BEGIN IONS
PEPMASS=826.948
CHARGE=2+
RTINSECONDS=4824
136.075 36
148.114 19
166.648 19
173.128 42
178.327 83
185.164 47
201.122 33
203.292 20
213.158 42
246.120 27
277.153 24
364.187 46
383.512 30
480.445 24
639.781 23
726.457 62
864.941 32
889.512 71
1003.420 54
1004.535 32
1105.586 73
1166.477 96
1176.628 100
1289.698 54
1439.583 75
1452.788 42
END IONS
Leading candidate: TVYLATDYPIEVLR
Posterior probability: 75%
Alternative assignments: TVYLATDYPLEVLR, 20%
I/L variants: identical fragment masses.
Observed mass: 1651.881 Da
Peaks accounted for for the leading candidate:
136.075  immonium Y
173.128  a2
185.164  internal VL-CO
201.122  b2
213.158  internal VL
277.153  internal YL
364.187  b3
726.457  y6
889.512  y7
1004.535  y8
1105.586  y9
1176.628  y10
1289.698  y11
1452.788  y12

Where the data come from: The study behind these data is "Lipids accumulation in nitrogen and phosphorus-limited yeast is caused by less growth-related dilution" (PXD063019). The study's record names Yarrowia lipolytica and Rhodotorula toruloides. Experimental condition: strain: IFO0880; material: cells; method: label-free data-dependent acquisition, Orbitrap Fusion Lumos. The proteins underwent trypsin digestion. The peptide ions were fragmented by HCD.